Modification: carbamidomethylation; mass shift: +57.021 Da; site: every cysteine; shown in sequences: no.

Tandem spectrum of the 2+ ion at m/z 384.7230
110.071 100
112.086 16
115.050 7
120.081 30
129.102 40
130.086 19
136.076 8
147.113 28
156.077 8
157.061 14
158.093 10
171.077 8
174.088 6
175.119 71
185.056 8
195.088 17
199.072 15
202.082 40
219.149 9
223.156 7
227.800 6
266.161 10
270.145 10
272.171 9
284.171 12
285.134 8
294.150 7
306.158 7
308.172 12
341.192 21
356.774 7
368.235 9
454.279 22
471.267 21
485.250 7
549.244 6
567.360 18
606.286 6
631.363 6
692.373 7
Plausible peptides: {"SNLLGHK": "firm"}
Monoisotopic mass: 767.4290 Da | Error: +3.2 ppm | Observed mass: 767.431 Da
Interpreted peaks: 110.07 is Imm-H | 129.10 is y1-H2O | 130.09 is y1-NH3 | 147.11 is y1 | 174.09 is a2 | 185.06 is b2-NH3 | 195.09 is internal-GH | 202.08 is b2 | 266.16 is y2-H2O | 284.17 is y2 | 308.17 is internal-LGH | 341.19 is y3 | 454.28 is y4 | 567.36 is y5

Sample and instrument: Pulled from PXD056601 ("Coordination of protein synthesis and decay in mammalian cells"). Sample from Mus musculus. Proteins were digested with trypsin. Instrument used: Orbitrap Exploris 480. Fragmentation used: HCD.